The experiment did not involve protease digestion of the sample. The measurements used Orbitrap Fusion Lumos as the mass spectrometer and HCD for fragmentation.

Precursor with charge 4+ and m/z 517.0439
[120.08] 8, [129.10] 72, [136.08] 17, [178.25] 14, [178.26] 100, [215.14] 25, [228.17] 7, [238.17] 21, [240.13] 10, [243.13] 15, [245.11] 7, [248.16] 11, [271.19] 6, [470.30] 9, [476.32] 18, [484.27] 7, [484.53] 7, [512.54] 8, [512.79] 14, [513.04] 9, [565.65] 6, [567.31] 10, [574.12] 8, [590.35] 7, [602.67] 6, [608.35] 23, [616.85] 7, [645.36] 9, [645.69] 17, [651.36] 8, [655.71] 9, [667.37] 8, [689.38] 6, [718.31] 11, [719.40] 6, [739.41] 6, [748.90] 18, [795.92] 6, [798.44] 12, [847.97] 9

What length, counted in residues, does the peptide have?
Length: 18 residues.

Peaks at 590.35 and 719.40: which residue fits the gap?
The gap comes to 129.05. The residue that fits is glutamate (E), residue mass 129.04.

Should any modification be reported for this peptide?
No modifications to list.

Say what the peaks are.
y2 +KT (248.16), y4 2+ +VK (238.17), y5 +D (590.35), y6 +E (719.40), y10 2+ (567.31), y11 2+ +V (616.85), y12 2+ +T (667.37), y13 2+ +Y (748.90), y14 2+ +V (798.44), y15 2+ +V (847.97), y15 3+ (565.65), y16 3+ +K (608.35), y17 3+ +E (651.36), b2 +IE (243.13), b4 +KV (470.30), b14 2+ (795.92), a2 (215.14), precursor-H2O 4+ (512.54), precursor-NH3 4+ (512.79), internal-KV (228.17), immonium Y (136.08), precursor-NH3 4+ isotope (513.04)

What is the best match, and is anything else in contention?
  IEKVVYTVKQSAEDVKKT - high, 99%

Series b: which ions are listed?
b2, b4 and b14.

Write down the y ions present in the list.
y2, y4, y5, y6, y10, y11, y12, y13, y14, y15, y16 and y17.

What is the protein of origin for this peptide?
Laminin subunit beta-1 (LAMB1, P07942), residues 1672 to 1689.

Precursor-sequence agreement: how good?
Computed m/z 517.0439, giving -0.1 ppm error.